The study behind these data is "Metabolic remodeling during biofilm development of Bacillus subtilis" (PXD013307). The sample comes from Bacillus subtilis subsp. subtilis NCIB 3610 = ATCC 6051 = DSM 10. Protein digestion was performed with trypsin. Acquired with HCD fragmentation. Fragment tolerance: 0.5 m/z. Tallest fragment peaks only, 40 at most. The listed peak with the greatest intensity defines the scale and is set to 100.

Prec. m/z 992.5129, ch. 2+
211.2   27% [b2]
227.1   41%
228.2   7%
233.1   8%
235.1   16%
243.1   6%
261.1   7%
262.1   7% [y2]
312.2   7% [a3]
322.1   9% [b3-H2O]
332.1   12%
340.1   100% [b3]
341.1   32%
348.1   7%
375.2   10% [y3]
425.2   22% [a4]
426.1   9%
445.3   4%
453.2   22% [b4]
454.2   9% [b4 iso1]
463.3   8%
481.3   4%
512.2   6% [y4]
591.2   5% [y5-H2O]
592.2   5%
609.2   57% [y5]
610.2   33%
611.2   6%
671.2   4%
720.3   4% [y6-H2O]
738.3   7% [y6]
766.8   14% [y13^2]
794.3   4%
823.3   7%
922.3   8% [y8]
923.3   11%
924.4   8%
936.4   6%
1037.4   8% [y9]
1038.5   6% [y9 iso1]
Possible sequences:
#1 LPELPYAYDALEPHIDK	99%
Modified residues: none; Elemental formula: C93H138N20O28; Monoisotopic mass: 1982.9989 Da; Precursor mass error: +6.2 ppm; Intensity explained: 57%; Cleavages seen: 10 of 16; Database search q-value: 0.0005; Protein's organism: Bacillus subtilis; Peptide ends: one end was not made by the enzyme